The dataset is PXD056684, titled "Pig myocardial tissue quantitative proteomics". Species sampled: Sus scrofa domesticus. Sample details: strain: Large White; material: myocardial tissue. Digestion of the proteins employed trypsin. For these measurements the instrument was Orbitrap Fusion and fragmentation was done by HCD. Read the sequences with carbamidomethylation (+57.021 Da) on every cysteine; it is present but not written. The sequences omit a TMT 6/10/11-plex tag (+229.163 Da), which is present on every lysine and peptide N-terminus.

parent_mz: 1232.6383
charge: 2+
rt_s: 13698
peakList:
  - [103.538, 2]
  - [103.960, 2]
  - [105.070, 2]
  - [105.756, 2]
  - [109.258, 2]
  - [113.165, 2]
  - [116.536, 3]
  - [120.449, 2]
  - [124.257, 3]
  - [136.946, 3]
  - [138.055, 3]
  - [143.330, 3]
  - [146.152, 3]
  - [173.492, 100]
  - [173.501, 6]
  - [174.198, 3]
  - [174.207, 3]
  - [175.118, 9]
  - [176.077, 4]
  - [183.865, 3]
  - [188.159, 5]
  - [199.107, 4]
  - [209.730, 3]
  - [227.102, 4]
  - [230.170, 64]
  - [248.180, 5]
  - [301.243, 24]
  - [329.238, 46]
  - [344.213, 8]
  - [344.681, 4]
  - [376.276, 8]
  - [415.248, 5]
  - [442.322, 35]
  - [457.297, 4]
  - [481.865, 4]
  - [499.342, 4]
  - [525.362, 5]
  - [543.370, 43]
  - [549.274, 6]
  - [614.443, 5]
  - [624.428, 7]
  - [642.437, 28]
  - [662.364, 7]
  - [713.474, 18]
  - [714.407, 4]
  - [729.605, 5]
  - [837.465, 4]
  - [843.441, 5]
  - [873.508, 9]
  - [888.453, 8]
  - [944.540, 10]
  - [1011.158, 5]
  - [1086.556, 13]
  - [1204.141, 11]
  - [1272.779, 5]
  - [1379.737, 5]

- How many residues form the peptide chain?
  20 residues in total.

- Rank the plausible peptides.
  VLTVACAFTGEPTPEITWSR (99%)

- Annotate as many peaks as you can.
  175.12 → y1
199.11 → internal PT
227.10 → internal EP
230.17 → tag ion
301.24 → a1
329.24 → b1
442.32 → b2
525.36 → b3-H2O
543.37 → b3
549.27 → y4
614.44 → a4
624.43 → b4-H2O
642.44 → b4
662.36 → y5
713.47 → b5
873.51 → b6
888.45 → y7
944.54 → b7
1086.56 → y9

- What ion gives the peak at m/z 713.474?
  The peak at m/z 713.474 is assigned to b5, which represents the first 5 residues (VLTVA), charge 1+.